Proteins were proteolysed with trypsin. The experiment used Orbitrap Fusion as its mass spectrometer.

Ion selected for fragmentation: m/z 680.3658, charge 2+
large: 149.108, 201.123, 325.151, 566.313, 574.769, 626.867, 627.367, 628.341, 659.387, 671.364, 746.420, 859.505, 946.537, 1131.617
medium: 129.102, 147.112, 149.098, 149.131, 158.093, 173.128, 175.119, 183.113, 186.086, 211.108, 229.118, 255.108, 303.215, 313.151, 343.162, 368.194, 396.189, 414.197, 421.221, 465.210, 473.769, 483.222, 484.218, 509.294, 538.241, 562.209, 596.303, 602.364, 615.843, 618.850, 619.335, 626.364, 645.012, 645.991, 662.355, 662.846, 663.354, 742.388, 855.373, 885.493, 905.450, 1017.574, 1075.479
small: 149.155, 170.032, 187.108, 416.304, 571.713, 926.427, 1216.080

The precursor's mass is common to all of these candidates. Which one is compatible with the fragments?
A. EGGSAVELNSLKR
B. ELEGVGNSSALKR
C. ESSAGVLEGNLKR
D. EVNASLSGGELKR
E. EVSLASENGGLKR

Answer: D

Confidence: 99%
What each peak is: 158.093 [y1-NH3]; 175.119 [y1]; 186.086 [int NA]; 201.123 [a2]; 211.108 [b2-H2O]; 229.118 [b2]; 303.215 [y2]; 325.151 [b3-H2O]; 343.162 [b3]; 396.189 [b4-H2O]; 414.197 [b4]; 416.304 [y3]; 473.769 [y9²⁺]; 483.222 [b5-H2O]; 509.294 [y10²⁺]; 566.313 [y11²⁺]; 596.303 [b6-H2O]; 602.364 [y5]; 615.843 [y12²⁺]; 659.387 [y6]; 671.364 [precursor-H2O²⁺]; 746.420 [y7]; 859.505 [y8]; 926.427 [b10-H2O]; 946.537 [y9]; 1017.574 [y10]; 1131.617 [y11]